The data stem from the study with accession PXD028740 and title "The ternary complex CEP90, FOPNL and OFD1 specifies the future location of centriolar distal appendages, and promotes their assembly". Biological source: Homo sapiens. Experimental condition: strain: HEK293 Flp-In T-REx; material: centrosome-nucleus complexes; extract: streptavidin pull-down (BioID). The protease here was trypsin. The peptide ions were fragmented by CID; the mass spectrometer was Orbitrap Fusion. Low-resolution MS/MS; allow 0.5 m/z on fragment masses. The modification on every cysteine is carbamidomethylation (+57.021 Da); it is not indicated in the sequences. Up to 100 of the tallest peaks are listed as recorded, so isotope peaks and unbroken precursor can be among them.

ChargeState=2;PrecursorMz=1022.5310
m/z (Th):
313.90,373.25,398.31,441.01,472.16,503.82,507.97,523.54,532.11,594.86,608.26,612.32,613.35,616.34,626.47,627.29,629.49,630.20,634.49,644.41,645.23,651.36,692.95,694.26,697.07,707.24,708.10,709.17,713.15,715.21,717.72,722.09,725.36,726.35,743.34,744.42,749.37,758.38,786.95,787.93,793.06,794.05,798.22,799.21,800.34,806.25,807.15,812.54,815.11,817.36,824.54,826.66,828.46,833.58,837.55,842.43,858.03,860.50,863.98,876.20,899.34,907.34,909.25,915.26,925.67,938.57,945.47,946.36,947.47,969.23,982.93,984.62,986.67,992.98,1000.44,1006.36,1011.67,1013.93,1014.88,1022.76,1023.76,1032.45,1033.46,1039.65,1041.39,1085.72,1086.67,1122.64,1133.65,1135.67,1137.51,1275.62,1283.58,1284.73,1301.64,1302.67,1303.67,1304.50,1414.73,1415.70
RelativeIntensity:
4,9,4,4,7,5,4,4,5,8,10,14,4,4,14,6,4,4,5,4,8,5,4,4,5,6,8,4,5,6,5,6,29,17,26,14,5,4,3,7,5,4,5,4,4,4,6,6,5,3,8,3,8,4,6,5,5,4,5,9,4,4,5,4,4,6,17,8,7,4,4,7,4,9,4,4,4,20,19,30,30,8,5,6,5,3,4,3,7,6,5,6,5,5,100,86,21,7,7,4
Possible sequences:
1. VDSAVGTLPATSPQSTSVQAK, 0.99
Modified residues: none
Formula: C86H146N24O33
Precursor error: -0.5 ppm
Matched intensity: 42%
Backbone bonds with an ion: 6 of 20
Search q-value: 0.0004
Organism: Homo sapiens
Specificity: one end was not made by the enzyme
Assignments: 945.47 y9, 1032.45 y10, 1301.64 y13, 1414.73 y14, 708.10 y14²⁺, 373.25 b4, 472.16 b5, 630.20 b7, 743.34 b8, 616.34 y6-NH3, 612.32 b7-H2O, 725.36 b8-H2O, 613.35 b7-H2O+i, 726.35 b8-H2O+i, 744.42 b8+i, 946.36 y9+i, 1033.46 y10+i, 1302.67 y13+i, 1415.70 y14+i